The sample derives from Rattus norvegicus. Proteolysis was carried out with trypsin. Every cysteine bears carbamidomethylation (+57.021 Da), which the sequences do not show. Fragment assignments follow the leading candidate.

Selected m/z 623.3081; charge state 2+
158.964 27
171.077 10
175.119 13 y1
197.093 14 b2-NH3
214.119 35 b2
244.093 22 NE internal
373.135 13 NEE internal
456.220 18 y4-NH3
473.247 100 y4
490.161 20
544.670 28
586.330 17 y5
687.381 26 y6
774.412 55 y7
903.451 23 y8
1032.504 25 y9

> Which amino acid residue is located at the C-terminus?
Arginine [R].

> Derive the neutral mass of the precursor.
Multiplying (m/z − 1.00728) by 2 gives a neutral mass of 1244.602 Da.

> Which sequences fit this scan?
VNEESTIPNSR
Conf.: 99%

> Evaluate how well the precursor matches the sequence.
The error is +1.6 ppm relative to the theoretical m/z of 623.3071.

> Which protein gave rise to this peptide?
Polymeric immunoglobulin receptor (Pigr, P15083), residues 345 to 355.

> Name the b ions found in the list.
b2.

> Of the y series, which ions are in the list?
y1, y4, y5, y6, y7, y8 and y9.